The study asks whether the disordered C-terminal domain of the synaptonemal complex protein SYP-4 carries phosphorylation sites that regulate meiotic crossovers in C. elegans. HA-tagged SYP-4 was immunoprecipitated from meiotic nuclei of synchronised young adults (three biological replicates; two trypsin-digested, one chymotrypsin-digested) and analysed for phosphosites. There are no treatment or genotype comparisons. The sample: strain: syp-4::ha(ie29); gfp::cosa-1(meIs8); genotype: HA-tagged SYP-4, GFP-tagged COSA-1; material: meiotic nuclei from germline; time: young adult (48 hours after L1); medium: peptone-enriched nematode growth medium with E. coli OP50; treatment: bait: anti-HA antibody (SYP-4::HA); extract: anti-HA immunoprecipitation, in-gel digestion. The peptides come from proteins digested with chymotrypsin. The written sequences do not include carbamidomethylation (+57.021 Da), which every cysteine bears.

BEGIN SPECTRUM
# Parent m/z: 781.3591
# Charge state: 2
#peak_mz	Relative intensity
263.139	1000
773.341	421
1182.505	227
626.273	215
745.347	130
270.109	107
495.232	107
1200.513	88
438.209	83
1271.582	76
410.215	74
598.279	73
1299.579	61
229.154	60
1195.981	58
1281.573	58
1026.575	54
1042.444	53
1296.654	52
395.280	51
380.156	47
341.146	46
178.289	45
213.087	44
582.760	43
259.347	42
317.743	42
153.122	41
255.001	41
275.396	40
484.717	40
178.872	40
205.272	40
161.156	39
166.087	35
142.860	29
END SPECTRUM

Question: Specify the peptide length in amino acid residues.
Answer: Residue count: 15.

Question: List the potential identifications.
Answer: SNVHGMFPGDASVPF (firm)

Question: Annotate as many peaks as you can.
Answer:
y2: 263.139
b7: 773.341
b12-18: 1182.505
b6: 626.273
a7: 745.347
internal-PGD: 270.109
b5: 495.232
b12: 1200.513
b4: 438.209
a13: 1271.582
a4: 410.215
a6: 598.279
b13: 1299.579
b13-18: 1281.573
b10: 1042.444
internal-PGDA: 341.146
y1: 166.087

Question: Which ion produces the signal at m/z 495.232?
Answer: That peak, m/z 495.232, is b5: the first 5 residues (SNVHG), charge 1+.